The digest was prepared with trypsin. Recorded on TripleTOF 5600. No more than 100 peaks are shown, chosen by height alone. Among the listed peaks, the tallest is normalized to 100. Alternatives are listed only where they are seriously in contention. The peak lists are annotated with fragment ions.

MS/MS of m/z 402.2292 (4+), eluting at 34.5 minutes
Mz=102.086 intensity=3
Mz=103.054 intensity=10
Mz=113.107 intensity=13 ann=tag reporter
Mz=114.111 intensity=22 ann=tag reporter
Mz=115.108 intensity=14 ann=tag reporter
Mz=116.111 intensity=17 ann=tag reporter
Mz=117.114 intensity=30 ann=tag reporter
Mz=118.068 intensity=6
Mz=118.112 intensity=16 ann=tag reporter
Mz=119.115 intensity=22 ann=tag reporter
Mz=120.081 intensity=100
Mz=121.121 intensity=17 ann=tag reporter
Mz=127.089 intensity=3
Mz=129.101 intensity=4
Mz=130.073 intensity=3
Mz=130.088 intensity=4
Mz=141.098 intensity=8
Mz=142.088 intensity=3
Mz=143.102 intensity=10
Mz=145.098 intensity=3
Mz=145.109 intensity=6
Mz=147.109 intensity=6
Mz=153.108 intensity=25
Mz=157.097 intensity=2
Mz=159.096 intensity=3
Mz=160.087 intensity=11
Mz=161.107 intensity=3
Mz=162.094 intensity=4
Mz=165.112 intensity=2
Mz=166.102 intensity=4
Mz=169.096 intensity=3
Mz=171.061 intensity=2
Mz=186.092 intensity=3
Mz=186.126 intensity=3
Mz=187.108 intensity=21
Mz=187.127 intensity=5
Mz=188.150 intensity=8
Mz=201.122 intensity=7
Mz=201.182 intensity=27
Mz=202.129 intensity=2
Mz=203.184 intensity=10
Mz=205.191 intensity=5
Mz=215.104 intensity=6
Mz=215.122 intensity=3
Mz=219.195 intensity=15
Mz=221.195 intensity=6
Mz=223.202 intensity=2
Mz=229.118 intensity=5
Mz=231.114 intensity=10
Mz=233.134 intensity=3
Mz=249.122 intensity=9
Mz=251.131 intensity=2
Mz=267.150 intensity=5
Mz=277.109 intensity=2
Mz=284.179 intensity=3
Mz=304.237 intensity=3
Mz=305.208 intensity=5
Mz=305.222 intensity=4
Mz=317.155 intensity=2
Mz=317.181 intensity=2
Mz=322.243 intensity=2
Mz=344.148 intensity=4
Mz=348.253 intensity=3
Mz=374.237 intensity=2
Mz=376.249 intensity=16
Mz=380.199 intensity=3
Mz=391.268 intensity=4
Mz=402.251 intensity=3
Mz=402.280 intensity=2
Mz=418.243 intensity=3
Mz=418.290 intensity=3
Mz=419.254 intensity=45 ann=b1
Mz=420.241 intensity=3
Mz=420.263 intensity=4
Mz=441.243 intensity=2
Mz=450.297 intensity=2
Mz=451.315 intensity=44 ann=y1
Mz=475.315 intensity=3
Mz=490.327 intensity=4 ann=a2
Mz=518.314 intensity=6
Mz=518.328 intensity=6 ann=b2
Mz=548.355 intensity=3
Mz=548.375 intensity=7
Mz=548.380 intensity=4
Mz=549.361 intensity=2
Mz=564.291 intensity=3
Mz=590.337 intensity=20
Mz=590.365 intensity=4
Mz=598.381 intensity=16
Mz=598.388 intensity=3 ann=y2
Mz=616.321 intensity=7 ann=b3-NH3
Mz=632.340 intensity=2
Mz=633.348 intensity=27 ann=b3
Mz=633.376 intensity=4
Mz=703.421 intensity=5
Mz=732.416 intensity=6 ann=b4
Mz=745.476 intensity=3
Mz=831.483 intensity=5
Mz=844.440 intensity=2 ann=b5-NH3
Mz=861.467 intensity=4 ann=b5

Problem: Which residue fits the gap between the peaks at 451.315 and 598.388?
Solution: A gap of 147.073 fits phenylalanine (F), residue mass 147.068.

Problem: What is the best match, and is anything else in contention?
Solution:
1) [iTRAQ8plex]-NVDVEFFK[iTRAQ8plex] 0.99